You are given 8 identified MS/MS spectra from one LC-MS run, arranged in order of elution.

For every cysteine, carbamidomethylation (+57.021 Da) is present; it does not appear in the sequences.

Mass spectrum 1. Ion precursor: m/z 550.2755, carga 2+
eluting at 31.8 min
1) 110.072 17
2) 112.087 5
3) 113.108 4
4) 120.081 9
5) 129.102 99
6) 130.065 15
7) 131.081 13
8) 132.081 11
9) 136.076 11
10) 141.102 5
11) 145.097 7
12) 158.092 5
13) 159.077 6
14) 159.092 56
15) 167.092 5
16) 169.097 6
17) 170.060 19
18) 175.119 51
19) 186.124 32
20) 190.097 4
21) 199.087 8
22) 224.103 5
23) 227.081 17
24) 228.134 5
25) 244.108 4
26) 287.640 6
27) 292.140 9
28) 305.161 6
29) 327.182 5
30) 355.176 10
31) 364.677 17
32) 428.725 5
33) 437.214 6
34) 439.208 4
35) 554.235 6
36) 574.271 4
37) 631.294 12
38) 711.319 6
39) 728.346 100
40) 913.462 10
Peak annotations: 728.346 = y6 | 159.092 = Imm-W | 175.119 = y1 | 186.124 = int(GK) | 364.677 = y6^2 | 110.072 = Imm-H | 631.294 = y5 | 355.176 = b3-NH3 | 913.462 = y8 | 120.081 = Imm-F | 292.140 = int(PGH) | 554.235 = int(PGHFD) | 437.214 = y3 | 711.319 = y6-NH3 | 287.640 = y4^2 | 112.087 = Imm-R-NH3 | 158.092 = y1-NH3 | 428.725 = y7^2 | 439.208 = int(PGHF) | 574.271 = y4 | 244.108 = b2
Shortlist: {"WGKPGHFDR": 0.99}
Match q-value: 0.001

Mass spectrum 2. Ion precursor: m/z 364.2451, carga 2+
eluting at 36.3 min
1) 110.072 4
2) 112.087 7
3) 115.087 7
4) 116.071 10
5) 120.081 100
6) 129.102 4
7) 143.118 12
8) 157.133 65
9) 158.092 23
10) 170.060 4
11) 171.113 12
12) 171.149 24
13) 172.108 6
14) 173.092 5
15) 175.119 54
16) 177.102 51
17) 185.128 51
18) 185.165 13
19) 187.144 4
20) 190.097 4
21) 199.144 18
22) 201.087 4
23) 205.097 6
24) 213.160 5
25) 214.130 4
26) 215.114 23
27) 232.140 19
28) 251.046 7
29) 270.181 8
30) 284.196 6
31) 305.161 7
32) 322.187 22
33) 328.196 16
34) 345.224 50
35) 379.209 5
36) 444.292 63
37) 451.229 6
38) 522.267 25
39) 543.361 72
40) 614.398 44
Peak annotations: 543.361 = y5 | 157.133 = a2 | 444.292 = y4 | 175.119 = y1 | 185.128 = b2 | 345.224 = y3 | 614.398 = y6 | 171.149 = int(VV-CO) | 158.092 = y1-NH3 | 215.114 = y2-NH3 | 232.140 = y2 | 199.144 = int(VV) | 328.196 = y3-NH3 | 185.165 = int(VI-CO) | 143.118 = int(AV-CO) | 171.113 = int(AV) | 270.181 = int(AVV) | 112.087 = Imm-R-NH3 | 284.196 = b3 | 213.160 = int(VI) | 214.130 = y2-H2O
Shortlist: {"LAVVIGR": 0.99}
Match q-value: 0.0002

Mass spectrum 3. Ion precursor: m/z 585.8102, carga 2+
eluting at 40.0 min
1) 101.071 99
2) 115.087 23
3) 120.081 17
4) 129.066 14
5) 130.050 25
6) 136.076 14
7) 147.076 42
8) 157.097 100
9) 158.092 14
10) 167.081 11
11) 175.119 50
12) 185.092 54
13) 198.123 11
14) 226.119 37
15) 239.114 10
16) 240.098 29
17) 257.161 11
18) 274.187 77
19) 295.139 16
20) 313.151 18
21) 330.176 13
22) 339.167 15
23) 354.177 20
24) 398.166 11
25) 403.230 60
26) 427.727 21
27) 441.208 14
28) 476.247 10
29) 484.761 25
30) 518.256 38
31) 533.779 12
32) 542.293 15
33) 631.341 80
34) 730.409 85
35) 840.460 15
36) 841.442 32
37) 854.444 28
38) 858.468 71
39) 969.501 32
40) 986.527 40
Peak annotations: 157.097 = a2 | 101.071 = Imm-Q | 730.409 = y6 | 631.341 = y5 | 274.187 = y2 | 858.468 = y7 | 403.230 = y3 | 185.092 = b2 | 175.119 = y1 | 986.527 = y8 | 518.256 = y4 | 226.119 = int(PQ) | 969.501 = y8-NH3 | 841.442 = y7-NH3 | 484.761 = y8-H2O^2 | 354.177 = int(PQQ) | 313.151 = b3 | 295.139 = b3-H2O | 542.293 = y9^2 | 840.460 = y7-H2O | 441.208 = b4 | 158.092 = y1-NH3 | 533.779 = y9-NH3^2 | 198.123 = int(PQ-CO) | 167.081 = b2-H2O | 257.161 = y2-NH3
Shortlist: {"SPQQVLDEVR": 0.99}
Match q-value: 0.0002

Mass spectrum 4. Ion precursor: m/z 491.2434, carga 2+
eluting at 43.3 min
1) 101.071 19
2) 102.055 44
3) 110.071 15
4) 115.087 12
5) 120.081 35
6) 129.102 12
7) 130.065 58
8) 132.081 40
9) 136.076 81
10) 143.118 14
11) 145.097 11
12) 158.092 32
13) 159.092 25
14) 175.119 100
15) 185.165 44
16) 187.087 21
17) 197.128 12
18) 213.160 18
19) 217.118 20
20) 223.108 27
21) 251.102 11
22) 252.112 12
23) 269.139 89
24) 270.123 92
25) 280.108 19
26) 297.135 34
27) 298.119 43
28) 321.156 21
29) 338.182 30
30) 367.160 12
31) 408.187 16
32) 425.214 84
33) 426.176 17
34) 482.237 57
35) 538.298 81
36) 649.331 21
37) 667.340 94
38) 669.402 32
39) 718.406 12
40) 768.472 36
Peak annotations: 175.119 = y1 | 667.340 = y5 | 425.214 = y3 | 538.298 = y4 | 136.076 = Imm-Y | 482.237 = precursor-H2O^2 | 102.055 = Imm-E | 298.119 = b2-NH3 | 297.135 = b2-H2O | 158.092 = y1-NH3 | 338.182 = y2 | 223.108 = int(SY-CO) | 159.092 = Imm-W | 649.331 = y5-H2O | 321.156 = y2-NH3 | 101.071 = a1 | 426.176 = b3-H2O | 408.187 = y3-NH3 | 251.102 = int(SY)
Shortlist: {"QWELSYR": 0.99}
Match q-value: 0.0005

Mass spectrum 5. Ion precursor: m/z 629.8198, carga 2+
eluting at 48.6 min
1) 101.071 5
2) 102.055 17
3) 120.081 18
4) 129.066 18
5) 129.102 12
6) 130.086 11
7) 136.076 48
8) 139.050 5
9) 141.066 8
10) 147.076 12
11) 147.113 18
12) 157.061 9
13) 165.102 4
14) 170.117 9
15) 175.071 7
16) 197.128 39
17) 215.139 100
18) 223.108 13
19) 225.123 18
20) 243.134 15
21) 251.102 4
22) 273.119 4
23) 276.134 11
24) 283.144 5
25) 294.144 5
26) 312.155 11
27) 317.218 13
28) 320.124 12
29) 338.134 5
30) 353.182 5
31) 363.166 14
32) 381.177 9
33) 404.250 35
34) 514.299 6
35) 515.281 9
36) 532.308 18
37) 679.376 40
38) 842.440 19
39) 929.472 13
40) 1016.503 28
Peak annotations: 215.139 = a2 | 136.076 = Imm-Y | 679.376 = y6 | 404.250 = y4 | 1016.503 = y9 | 842.440 = y7 | 225.123 = b2-H2O | 147.113 = y1 | 120.081 = Imm-F | 532.308 = y5 | 102.055 = a1 | 243.134 = b2 | 363.166 = int(FQS) | 223.108 = int(SY-CO) | 929.472 = y8 | 317.218 = y3 | 147.076 = int(SS-CO) | 129.102 = y1-H2O | 320.124 = int(SSY-H2O) | 312.155 = b3-H2O | 130.086 = y1-NH3 | 276.134 = int(FQ) | 515.281 = y5-NH3 | 157.061 = int(SS-H2O) | 175.071 = int(SS) | 514.299 = y5-H2O | 338.134 = int(SSY) | 101.071 = Imm-Q | 273.119 = int(QSG) | 251.102 = int(SY)
Shortlist: {"ELSSYFQSGLK": 0.99}
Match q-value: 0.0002

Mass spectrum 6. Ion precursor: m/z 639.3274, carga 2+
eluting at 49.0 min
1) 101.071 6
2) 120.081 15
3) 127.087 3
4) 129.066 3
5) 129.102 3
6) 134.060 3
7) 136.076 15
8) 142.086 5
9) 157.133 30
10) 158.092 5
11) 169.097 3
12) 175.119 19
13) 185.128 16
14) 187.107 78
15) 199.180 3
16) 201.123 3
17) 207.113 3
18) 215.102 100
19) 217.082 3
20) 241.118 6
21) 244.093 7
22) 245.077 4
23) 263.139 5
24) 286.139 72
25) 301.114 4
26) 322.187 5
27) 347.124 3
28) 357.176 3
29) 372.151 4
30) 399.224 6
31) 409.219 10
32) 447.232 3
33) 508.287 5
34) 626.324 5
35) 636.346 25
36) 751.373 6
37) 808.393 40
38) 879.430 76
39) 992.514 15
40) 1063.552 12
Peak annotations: 215.102 = b2 | 187.107 = a2 | 879.430 = y8 | 286.139 = b3 | 808.393 = y7 | 157.133 = int(AI-CO) | 636.346 = y5 | 175.119 = y1 | 185.128 = int(AI) | 992.514 = y9 | 120.081 = Imm-F | 1063.552 = y10 | 409.219 = y3 | 244.093 = int(DQ) | 101.071 = Imm-Q | 399.224 = b4 | 751.373 = y6 | 322.187 = y2 | 158.092 = y1-NH3 | 508.287 = y4 | 372.151 = int(AGDQ) | 301.114 = int(GDQ) | 357.176 = int(IAGD) | 129.066 = int(AG)
Shortlist: {"DVAIAGDQVSFR": 0.99}
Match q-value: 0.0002

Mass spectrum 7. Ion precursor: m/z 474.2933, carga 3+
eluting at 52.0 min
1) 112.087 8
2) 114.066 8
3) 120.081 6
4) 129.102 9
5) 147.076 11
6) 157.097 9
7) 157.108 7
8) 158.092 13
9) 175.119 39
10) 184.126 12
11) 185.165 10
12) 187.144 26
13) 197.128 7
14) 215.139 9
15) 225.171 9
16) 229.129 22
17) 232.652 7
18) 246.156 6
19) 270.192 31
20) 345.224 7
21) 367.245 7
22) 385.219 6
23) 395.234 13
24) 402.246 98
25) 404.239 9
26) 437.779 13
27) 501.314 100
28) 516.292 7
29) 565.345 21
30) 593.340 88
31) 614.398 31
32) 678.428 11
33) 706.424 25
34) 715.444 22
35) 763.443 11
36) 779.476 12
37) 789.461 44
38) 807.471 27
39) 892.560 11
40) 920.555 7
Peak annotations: 501.314 = y5 | 402.246 = y4 | 593.340 = b5 | 789.461 = b7-H2O | 175.119 = y1 | 270.192 = b2 | 614.398 = y6 | 807.471 = b7 | 187.144 = int(LT-CO) | 706.424 = b6 | 229.129 = y2-NH3 | 715.444 = y7 | 565.345 = a5 | 158.092 = y1-NH3 | 395.234 = b7-H2O^2 | 184.126 = b3^2 | 779.476 = a7 | 892.560 = a8 | 678.428 = a6 | 404.239 = b7^2 | 129.102 = int(VG-CO) | 157.097 = int(VG) | 215.139 = int(LT) | 112.087 = Imm-R-NH3 | 197.128 = int(LT-H2O) | 232.652 = b4^2 | 345.224 = y3 | 367.245 = b3 | 920.555 = b8 | 157.108 = y1-H2O | 246.156 = y2 | 385.219 = y4-NH3
Shortlist: {"RLPPELTIVGVAR": 0.99}
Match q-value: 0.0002

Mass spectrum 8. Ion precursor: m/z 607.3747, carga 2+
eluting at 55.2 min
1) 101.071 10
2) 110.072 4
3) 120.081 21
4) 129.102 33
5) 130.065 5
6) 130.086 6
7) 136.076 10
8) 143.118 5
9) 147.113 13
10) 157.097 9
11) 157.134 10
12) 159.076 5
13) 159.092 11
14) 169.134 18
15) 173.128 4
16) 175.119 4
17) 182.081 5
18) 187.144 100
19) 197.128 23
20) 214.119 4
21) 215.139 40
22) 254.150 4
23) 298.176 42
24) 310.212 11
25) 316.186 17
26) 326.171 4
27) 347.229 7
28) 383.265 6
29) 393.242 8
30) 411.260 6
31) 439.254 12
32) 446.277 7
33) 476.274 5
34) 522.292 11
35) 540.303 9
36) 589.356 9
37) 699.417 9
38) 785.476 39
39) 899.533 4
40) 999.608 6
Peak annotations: 187.144 = a2 | 298.176 = b3-H2O | 215.139 = b2 | 785.476 = y7 | 129.102 = y1-H2O | 197.128 = b2-H2O | 316.186 = b3 | 147.113 = y1 | 439.254 = int(PVIE) | 310.212 = int(IPV) | 589.356 = y5 | 540.303 = int(PVIET) | 393.242 = y7^2 | 347.229 = y3 | 999.608 = y9 | 411.260 = b4-H2O | 130.086 = y1-NH3 | 476.274 = y4
Shortlist: {"TLTIPVIETVK": 0.99}
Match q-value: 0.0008

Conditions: The sample was obtained from Synechococcus elongatus PCC 7942 = FACHB-805. The study examines how thylakoid membranes and photosynthetic complexes are formed in the cyanobacterium Synechococcus elongatus PCC 7942. Thylakoid biogenesis was modulated by light: cultures were grown 14 days under growth light or high light, then the high-light culture was moved to low light for 5 days. Thylakoid membrane proteomes were compared across these stages by label-free quantification. Isolated thylakoid membranes digested in-solution with trypsin (Rapigest, ammonium bicarbonate), C18 StageTip desalting; nanoLC-MS/MS on a Q Exactive in data-dependent top-10 mode; label-free quantification in Progenesis QI. Sample details: strain: PCC 7942; material: isolated thylakoid membranes; genotype: wild type; medium: BG11; treatment: growth light (40 µmol photons m-2 s-1); time: 14 days. The protease here was trypsin. Recorded on Q Exactive.